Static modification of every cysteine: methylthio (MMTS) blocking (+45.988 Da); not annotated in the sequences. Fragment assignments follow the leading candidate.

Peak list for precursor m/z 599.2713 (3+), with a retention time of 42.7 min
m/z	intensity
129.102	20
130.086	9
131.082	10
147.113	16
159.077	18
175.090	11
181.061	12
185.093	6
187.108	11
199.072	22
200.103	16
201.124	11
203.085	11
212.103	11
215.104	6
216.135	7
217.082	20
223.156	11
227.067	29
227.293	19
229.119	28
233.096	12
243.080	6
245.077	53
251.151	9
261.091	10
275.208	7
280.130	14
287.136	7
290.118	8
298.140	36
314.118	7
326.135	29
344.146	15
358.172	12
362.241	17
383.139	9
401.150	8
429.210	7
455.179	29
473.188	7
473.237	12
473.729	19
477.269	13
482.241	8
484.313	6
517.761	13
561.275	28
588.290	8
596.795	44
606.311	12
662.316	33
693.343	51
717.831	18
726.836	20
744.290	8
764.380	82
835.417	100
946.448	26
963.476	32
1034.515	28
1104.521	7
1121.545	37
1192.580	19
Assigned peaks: y1-H2O = 129.102 | y1-NH3 = 130.086 | int(AS-CO) = 131.082 | y1 = 147.113 | int(AS) = 159.077 | int(MA-CO) = 175.090 | int(DV-CO) = 187.108 | int(AQ) = 200.103 | int(VE-CO) = 201.124 | int(MA) = 203.085 | int(DV) = 215.104 | int(SK) = 216.135 | a2 = 217.082 | b2-H2O = 227.067 | int(VE) = 229.119 | int(EM-CO) = 233.096 | int(EM-H2O) = 243.080 | b2 = 245.077 | int(EM) = 261.091 | y2 = 275.208 | int(SAQ) = 287.136 | int(MAS) = 290.118 | b3-H2O = 326.135 | b3 = 344.146 | int(ASAQ) = 358.172 | y3 = 362.241 | b4-H2O = 455.179 | b4 = 473.188 | y9-H2O++ = 473.237 | y9-NH3++ = 473.729 | y4 = 477.269 | y9++ = 482.241 | y10++ = 517.761 | y11++ = 561.275 | y12++ = 596.795 | y5 = 606.311 | y13++ = 662.316 | y6 = 693.343 | y14-H2O++ = 717.831 | y14++ = 726.836 | b7-H2O = 744.290 | y7 = 764.380 | y8 = 835.417 | y9-NH3 = 946.448 | y9 = 963.476 | y10 = 1034.515 | y11-NH3 = 1104.521 | y11 = 1121.545 | y12 = 1192.580
Peptide: EDVEMASAQAASEDSKK
Probability: 99%
Other contenders: none found
PTMs: none
Formula: C71H118N20O32S
Precursor mass error: -1.2 ppm
Intensity explained: 85%
Backbone bonds with an ion: 15 of 16
Precursor neutral mass: 1794.792 Da
Cleavage: one end was not made by the enzyme
Stretches of unproven order: E1-D2

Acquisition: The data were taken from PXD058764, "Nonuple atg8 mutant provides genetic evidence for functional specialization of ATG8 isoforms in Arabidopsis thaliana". Species of origin: Arabidopsis thaliana. The sample: strain: Col-0; material: seedlings, 7-day-old; extract: streptavidin pull-down of biotinylated proteins, on-bead trypsin digest. Digestion protease: trypsin. For these measurements the instrument was Orbitrap Exploris 480 and fragmentation was done by HCD.